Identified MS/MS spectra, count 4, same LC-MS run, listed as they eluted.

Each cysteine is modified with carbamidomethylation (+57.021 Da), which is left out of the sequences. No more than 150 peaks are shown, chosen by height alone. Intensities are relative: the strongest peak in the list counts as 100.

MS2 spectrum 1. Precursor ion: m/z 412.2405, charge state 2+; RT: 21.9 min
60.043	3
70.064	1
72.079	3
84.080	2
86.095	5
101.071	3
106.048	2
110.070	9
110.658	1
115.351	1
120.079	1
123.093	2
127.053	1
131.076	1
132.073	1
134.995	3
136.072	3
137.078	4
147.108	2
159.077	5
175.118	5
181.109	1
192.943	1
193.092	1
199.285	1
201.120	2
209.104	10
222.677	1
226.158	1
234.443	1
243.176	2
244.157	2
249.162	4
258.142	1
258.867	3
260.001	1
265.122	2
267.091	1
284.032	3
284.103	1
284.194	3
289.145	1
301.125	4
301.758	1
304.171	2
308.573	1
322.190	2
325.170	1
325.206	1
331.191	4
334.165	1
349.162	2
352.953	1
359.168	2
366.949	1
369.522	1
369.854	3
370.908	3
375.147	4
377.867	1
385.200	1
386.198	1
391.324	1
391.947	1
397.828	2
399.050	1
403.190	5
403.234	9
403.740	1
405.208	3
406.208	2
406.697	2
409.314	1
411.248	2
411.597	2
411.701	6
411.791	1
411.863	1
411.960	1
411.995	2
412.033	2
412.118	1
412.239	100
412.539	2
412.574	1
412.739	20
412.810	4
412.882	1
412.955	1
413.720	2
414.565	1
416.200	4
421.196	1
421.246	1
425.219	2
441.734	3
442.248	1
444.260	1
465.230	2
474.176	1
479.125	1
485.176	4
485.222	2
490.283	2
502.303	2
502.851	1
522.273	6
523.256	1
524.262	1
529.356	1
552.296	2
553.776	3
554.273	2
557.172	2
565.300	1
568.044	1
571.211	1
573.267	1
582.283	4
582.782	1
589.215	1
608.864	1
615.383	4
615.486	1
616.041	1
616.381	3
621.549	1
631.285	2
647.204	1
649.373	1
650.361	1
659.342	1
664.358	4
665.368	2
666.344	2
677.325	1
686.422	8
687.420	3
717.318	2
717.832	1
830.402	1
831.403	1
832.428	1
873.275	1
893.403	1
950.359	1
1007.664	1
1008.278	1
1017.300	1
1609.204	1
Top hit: HALVLDR
Estimated probability: 90%
Peak labels:
  72.079 immonium V
  86.095 immonium L/I
  110.070 immonium H
  175.118 y(1)
  181.109 a(2)
  209.104 b(2)
  322.190 b(3)
  386.198 y(3)-NH3
  403.234 y(3)
  502.303 y(4)
  615.383 y(5)
  616.381 y(5) iso1
  649.373 b(6)
  686.422 y(6)
  687.420 y(6) iso1

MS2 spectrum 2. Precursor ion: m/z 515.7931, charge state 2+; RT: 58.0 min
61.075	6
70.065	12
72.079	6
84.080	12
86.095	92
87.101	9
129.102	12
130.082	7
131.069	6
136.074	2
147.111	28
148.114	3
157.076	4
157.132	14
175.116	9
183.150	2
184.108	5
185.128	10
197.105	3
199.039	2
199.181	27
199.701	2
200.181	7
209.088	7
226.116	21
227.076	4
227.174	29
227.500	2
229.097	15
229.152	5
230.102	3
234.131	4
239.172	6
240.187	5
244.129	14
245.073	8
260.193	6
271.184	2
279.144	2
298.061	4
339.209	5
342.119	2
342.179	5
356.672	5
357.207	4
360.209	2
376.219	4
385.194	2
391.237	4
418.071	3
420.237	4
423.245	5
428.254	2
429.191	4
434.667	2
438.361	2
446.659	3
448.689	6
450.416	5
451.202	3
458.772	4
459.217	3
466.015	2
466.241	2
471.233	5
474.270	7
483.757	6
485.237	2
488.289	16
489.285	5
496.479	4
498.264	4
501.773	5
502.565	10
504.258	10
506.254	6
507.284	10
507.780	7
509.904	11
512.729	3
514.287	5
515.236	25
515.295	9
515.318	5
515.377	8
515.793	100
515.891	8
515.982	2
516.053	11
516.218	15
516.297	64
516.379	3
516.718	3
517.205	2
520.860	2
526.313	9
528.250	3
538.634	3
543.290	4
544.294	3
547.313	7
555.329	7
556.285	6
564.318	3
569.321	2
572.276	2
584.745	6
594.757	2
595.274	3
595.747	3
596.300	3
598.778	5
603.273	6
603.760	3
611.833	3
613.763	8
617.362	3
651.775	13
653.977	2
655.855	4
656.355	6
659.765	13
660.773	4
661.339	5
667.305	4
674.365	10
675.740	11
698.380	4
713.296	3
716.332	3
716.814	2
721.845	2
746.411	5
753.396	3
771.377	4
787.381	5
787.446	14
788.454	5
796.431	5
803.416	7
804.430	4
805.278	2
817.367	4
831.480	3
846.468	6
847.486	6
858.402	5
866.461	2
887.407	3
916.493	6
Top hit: DKLWPMLK
Estimated probability: 99%
Peak labels:
  70.065 immonium P
  84.080 immonium K-NH3
  86.095 immonium L/I
  129.102 y(1)-H2O
  147.111 y(1)
  148.114 y(1) iso1
  226.116 b(2)-H2O
  244.129 b(2)
  260.193 y(2)
  339.209 b(3)-H2O
  342.179 int. PML
  357.207 b(3)
  391.237 y(3)
  488.289 y(4)
  507.284 precursor-NH3++
  515.295 a(4)
  543.290 b(4)
  544.294 b(4) iso1
  674.365 y(5)
  771.377 b(6)
  787.446 y(6)
  788.454 y(6) iso1
  866.461 b(7)-H2O

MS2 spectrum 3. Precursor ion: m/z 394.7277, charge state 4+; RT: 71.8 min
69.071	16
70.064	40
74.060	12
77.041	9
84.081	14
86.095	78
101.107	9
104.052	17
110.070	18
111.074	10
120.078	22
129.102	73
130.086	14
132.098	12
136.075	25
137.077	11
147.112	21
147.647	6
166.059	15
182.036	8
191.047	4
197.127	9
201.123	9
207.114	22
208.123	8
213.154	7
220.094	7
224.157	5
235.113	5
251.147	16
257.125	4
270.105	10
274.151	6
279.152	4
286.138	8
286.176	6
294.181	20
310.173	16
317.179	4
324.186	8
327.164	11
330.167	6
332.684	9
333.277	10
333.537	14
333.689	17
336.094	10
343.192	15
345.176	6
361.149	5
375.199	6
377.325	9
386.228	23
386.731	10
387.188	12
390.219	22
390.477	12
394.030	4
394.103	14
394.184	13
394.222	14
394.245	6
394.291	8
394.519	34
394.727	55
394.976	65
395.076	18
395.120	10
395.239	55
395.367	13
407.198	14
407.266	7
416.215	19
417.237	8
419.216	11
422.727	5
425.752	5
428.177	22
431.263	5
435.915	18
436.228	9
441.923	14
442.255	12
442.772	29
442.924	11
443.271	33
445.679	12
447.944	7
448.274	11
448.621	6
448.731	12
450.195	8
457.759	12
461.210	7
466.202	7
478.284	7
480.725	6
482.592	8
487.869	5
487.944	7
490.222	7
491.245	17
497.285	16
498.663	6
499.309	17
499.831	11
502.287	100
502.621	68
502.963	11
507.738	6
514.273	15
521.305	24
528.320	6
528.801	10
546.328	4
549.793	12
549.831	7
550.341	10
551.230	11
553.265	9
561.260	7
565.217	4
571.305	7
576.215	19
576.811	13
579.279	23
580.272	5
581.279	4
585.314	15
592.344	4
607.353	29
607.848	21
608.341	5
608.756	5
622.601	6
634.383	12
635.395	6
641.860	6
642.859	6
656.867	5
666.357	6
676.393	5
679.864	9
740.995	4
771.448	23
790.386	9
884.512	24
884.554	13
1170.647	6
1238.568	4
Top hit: AYKDTLLHLGGLFK
Estimated probability: 99%
Peak labels:
  74.060 y(1)++
  84.081 immonium K-NH3
  86.095 immonium L/I
  101.107 immonium K
  110.070 immonium H
  120.078 immonium F
  129.102 y(1)-H2O
  130.086 y(1)-NH3
  136.075 immonium Y
  147.112 y(1)
  207.114 a(2)
  294.181 y(2)
  327.164 int. KDT-H2O
  330.167 int. DTL
  345.176 int. KDT
  375.199 int. GGLF
  386.228 y(7)++
  386.731 y(7)++ iso1
  390.219 precursor-H2O++++
  390.477 precursor-NH3++++
  394.727 precursor++++
  394.976 precursor++++ iso1
  407.266 y(3)
  442.772 y(8)++
  443.271 y(8)++ iso1
  461.210 b(4)-NH3
  499.309 y(9)++
  502.287 y(13)+++
  502.621 y(13)+++ iso1
  521.305 y(5)
  549.831 y(10)++
  561.260 b(5)-H2O
  576.811 b(11)-NH3++
  579.279 b(5)
  585.314 b(11)++
  607.353 y(11)++
  634.383 y(6)
  641.860 b(12)++
  771.448 y(7)

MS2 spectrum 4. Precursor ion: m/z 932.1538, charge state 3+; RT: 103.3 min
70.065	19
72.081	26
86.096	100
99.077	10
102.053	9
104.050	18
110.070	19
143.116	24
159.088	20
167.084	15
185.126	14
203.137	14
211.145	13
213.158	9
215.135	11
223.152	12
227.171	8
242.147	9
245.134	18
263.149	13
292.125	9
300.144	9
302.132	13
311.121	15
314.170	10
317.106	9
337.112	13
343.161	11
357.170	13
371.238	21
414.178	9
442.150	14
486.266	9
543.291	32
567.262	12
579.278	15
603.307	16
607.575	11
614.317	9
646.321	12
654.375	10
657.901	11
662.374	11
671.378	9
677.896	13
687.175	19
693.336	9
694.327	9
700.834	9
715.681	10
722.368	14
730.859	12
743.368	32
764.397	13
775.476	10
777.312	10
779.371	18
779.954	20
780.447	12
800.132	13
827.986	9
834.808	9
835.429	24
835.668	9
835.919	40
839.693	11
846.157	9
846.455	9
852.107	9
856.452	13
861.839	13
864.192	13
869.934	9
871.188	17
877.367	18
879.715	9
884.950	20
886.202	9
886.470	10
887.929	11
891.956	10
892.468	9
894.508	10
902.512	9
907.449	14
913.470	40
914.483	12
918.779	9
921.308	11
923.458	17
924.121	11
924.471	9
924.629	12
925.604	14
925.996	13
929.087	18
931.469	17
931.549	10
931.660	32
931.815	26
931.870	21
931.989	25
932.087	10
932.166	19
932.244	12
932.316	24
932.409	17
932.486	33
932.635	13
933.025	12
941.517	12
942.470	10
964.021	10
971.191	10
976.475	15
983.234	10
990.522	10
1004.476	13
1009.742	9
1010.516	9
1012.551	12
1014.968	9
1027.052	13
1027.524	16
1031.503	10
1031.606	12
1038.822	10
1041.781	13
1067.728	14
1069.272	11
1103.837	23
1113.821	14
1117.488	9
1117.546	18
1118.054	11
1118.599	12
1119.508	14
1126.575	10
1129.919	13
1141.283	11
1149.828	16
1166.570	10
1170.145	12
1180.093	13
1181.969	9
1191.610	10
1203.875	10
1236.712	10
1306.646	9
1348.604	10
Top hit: IAGIGLIHPYFWGEDLVGLEAGDPVR
Estimated probability: 90%
Peak labels:
  70.065 immonium P
  72.081 immonium V
  86.096 immonium L/I
  110.070 immonium H
  185.126 b(2)
  242.147 b(3)
  314.170 int. LEA
  371.238 y(3)
  486.266 y(4)
  543.291 y(5)
  614.317 y(6)
  743.368 y(7)
  775.476 b(8)
  835.429 b(15)++
  856.452 y(8)
  891.956 b(16)++
  913.470 y(9)
  941.517 b(17)++
  1012.551 y(10)
  1126.575 b(21)++

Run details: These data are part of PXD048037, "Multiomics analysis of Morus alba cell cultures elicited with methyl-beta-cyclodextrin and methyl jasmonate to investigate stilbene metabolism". Source species: Morus alba. The sample: material: suspension culture cells; extract: total protein, phenol extraction, tryptic digest; time: 72 h. Enzyme: trypsin. Setup: 6550 iFunnel Q-TOF LC/MS, CID.